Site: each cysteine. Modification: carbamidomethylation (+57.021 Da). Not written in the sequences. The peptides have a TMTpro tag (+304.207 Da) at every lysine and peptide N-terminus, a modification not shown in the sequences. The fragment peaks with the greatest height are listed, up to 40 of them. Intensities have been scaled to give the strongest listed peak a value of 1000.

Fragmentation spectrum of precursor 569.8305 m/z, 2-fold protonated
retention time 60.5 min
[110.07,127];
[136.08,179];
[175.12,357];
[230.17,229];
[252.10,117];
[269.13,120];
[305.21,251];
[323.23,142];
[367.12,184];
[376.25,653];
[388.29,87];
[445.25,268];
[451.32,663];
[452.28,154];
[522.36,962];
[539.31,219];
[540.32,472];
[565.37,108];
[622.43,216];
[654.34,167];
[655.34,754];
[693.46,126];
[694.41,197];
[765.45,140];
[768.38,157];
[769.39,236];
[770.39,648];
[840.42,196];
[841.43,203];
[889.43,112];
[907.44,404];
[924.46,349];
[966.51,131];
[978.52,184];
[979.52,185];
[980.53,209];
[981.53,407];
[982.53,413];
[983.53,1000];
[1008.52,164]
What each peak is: {"175.12": "y1+ +R", "445.25": "y4+ +AAQ", "452.28": "b1+ +F", "565.37": "b2+ +I", "694.41": "b3+ +E", "765.45": "b4+ +A", "305.21": "tag ion"}
Suggested sequence: FIEAAQR 90%
Formula: C45[13C]7H84N12[15N]2O14
Calculated mass: 1137.6467 Da
Precursor error: -0.2 ppm
Share of listed intensity explained: 12%
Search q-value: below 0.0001
Source protein: COP9 signalosome complex subunit 4 (Cops4, O88544)
Position in protein: 201-207
Neutral mass: 1137.646 Da
Order not shown by the fragments: A5-Q6

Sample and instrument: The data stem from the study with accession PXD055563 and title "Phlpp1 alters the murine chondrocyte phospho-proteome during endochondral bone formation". Species: Mus musculus. The sample: material: chondrocytes; extract: total protein (unenriched); fraction: 06. Digestion enzyme: trypsin. MS/MS acquired on Orbitrap Fusion Lumos.